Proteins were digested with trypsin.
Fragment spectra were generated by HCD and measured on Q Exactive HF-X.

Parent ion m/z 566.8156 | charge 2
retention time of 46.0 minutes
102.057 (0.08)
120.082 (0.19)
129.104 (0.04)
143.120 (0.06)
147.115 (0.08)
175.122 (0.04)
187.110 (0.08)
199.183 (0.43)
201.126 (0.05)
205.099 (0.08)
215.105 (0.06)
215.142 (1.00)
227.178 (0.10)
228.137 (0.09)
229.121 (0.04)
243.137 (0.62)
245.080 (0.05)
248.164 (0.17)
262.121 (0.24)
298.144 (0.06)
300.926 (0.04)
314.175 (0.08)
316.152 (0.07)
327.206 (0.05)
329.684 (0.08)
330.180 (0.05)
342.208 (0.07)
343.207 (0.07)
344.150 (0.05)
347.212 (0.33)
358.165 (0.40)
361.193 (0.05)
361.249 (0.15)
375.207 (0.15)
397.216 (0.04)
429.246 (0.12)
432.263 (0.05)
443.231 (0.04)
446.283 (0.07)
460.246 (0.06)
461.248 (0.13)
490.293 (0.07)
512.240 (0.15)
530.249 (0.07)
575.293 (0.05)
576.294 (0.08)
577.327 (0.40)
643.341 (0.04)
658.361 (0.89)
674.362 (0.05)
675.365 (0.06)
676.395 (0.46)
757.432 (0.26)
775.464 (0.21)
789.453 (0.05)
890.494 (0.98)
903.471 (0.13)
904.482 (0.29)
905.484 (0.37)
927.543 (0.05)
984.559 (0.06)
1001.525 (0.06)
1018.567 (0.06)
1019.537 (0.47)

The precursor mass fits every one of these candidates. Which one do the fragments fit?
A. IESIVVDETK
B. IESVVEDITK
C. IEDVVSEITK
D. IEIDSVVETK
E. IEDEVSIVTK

The answer is C. In terms of matched b and y ions, the counts are 5 for A, 6 for B, 12 for C, 5 for D and 7 for E.

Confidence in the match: very strong
Assigned peaks:
Imm-E: 102.06
y1-H2O: 129.10
y1: 147.12
int. VS: 187.11
int. DV: 215.11
a2: 215.14
b2: 243.14
int. ED: 245.08
y2: 248.16
int. VSE-H2O: 298.14
int. DVV: 314.18
int. VSE: 316.15
int. EDV: 344.15
b3: 358.17
y3: 361.25
y4: 490.29
y5: 577.33
b6: 643.34
y6: 676.40
y7: 775.46
y8: 890.49
y9-H2O: 1001.53
y9: 1019.54